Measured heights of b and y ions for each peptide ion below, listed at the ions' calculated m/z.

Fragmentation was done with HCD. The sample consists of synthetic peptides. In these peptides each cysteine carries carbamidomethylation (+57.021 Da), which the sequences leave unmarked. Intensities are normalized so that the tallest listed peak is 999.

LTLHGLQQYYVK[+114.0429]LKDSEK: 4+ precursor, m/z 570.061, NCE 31
147.113	170	y1
215.139	140	b2
276.155	20	y2
318.197	20	b6^2
363.187	160	y3
382.227	120	b7^2
408.559	20	y9^3
446.256	110	b8^2
462.914	30	y10^3
465.282	40	b4
478.214	100	y4
481.269	200	y7^2
522.303	130	b5
530.803	420	y8^2
606.309	140	y5
612.335	999	y9^2
635.388	180	b6
650.674	300	y15^3
688.369	160	y16^3
693.867	739	y10^2
711.044	110	b17^3
719.393	210	y6
722.051	330	y17^3
757.896	200	y11^2
763.446	240	b7
821.925	20	y12^2
891.505	170	b8
906.978	140	y14^2
961.531	200	y7
975.508	50	y15^2
1054.568	30	b9
1060.600	90	y8
1223.663	50	y9

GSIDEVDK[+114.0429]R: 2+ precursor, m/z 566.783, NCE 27
145.061	40	b2
175.119	60	y1
258.145	30	b3
373.172	100	b4
417.257	290	y2
438.215	70	y6^2
494.757	220	y7^2
502.214	60	b5
532.284	360	y3
538.273	110	y8^2
601.283	30	b6
631.352	370	y4
716.310	40	b7
760.395	360	y5
875.422	999	y6
958.448	20	b8
988.506	60	y7

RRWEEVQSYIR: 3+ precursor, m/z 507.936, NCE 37
157.108	200	b2^2
175.119	999	y1
250.148	30	b3^2
288.203	160	y2
313.210	80	b2
314.669	270	b4^2
379.191	400	b5^2
428.725	160	b6^2
451.266	200	y3
492.754	400	b7^2
499.289	50	b3
536.270	619	b8^2
538.298	789	y4
617.802	360	b9^2
666.357	759	y5
674.344	70	b10^2
683.349	130	y10^2
757.374	40	b5
765.425	340	y6
856.442	50	b6
894.468	170	y7
1023.511	40	y8
1209.590	100	y9

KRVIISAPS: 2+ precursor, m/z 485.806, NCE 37
203.103	999	y2
274.140	30	y3
285.203	30	b2
384.272	20	b3
384.758	10	b7^2
497.356	40	b4
610.440	50	b5
697.472	120	b6
768.509	380	b7

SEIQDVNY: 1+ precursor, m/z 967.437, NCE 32
217.082	999	b2
296.124	150	y2
330.166	460	b3
573.251	460	b5
672.320	90	b6
786.363	60	b7

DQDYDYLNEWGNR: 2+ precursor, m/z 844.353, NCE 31
175.119	320	y1
244.093	799	b2
346.183	569	y3
359.120	729	b3
522.183	90	b4
532.263	649	y4
661.305	310	y5
775.348	819	y6
800.273	60	b6
888.432	799	y7
1051.496	879	y8
1156.443	60	b9
1166.522	999	y9
1329.586	480	y10
1444.613	679	y11

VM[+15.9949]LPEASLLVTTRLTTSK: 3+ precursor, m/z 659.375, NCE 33
147.113	70	y1
234.145	70	y2
247.111	809	b2
335.193	40	y3
360.195	160	b3
436.240	30	y4
503.798	40	y9^2
549.324	20	y5
560.340	20	y10^2
586.291	20	b5
660.398	140	y12^2
695.917	110	y13^2
705.425	20	y6
760.438	90	y14^2
806.473	80	y7
808.965	999	y15^2
865.507	370	y16^2
907.521	270	y8
939.024	50	y17^2
1006.589	280	y9
1119.673	190	y10
1232.757	70	y11
1319.789	70	y12
1390.826	70	y13
1519.869	20	y14

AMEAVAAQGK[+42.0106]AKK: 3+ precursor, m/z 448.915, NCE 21
203.085	150	b2
332.127	50	b3
386.737	30	y7^2
403.165	20	b4
422.256	130	y8^2
471.790	150	y9^2
507.309	300	y10^2
571.830	999	y11^2
573.372	20	y5
637.350	60	y12^2
701.430	10	y6
772.468	20	y7
843.505	30	y8

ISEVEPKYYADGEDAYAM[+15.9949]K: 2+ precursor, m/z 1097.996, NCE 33
147.113	245	y1
201.123	471	b2
294.148	999	y2
330.166	848	b3
365.185	811	y3
429.234	547	b4
528.249	452	y4
558.277	396	b5
599.286	490	y5
714.313	189	y6
770.835	57	y13^2
798.857	170	b14^2
819.361	641	y14^2
834.375	132	b15^2
900.377	547	y8
933.417	57	y16^2
946.488	339	b8
1015.404	207	y9
1041.454	57	y18^2
1086.441	283	y10
1109.551	132	b9
1180.589	57	b10
1249.504	358	y11
1295.615	207	b11
1412.568	245	y12
1596.706	57	b14
1637.715	245	y14

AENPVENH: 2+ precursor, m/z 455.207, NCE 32
156.077	519	y1
201.087	899	b2
270.120	440	y2
298.145	589	y5^2
315.130	120	b3
355.167	90	y6^2
399.162	420	y3
498.231	290	y4
595.283	999	y5
709.326	320	y6

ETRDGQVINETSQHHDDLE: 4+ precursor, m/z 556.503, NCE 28
148.060	360	y1
231.098	20	b2
261.145	100	y2
344.156	80	b6^2
376.171	10	y3
393.691	80	b7^2
479.880	20	y12^3
490.707	10	y8^2
502.226	20	b4
541.231	280	y9^2
578.271	30	b15^3
605.752	140	y10^2
628.257	60	y5
654.956	160	b17^3
662.774	999	y11^2
664.972	90	y17^3
687.306	490	b6
719.316	649	y12^2
765.316	80	y6
768.850	180	y13^2
786.374	380	b7
893.375	20	y7
899.458	30	b8
980.407	90	y8
981.930	30	b17^2
1081.454	90	y9
1210.497	30	y10
1324.540	30	y11

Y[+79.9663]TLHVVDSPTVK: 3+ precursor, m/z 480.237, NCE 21
147.113	50	y1
222.644	70	y4^2
266.160	50	y5^2
323.674	40	y6^2
345.085	100	b2
347.229	30	y3
347.652	60	b5^2
373.208	40	y7^2
397.186	130	b6^2
444.282	220	y4
454.699	120	b7^2
491.272	270	y9^2
498.215	80	b8^2
531.314	210	y5
547.814	569	y10^2
595.228	110	b4
598.338	340	y11^2
646.341	999	y6
694.296	689	b5
745.409	110	y7
793.364	90	b6
844.477	40	y8
908.391	90	b7
995.423	30	b8

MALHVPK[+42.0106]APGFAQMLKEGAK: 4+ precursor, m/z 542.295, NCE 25
147.113	20	y1
203.085	30	b2
410.231	230	b7^2
426.229	470	y12^3
445.749	120	b8^2
449.908	10	y13^3
453.228	20	b4
488.268	20	y9^2
532.309	20	y5
538.961	100	y15^3
552.296	100	b5
561.802	30	y10^2
571.983	10	y16^3
590.313	70	y11^2
617.670	40	y17^3
638.840	999	y12^2
645.393	20	y6
655.364	150	y18^3
674.358	120	y13^2
679.043	430	y19^3
776.433	100	y7
807.937	150	y15^2
819.455	60	b7
857.471	50	y16^2
890.492	110	b8

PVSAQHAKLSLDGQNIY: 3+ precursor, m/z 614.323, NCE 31
182.081	410	y1
197.128	220	b2
284.160	80	b3
295.165	130	y2
310.661	30	b6^2
346.180	40	b7^2
355.198	50	b4
410.227	30	b8^2
466.769	30	b9^2
483.256	80	b5
510.285	80	b10^2
566.827	70	b11^2
620.315	100	b6
624.341	220	b12^2
652.852	110	b13^2
691.352	100	b7
716.881	490	b14^2
773.902	999	b15^2
819.447	50	b8
830.444	60	b16^2
872.455	20	y16^2
932.531	40	b9
1019.563	20	b10
1132.647	20	b11
1247.674	20	b12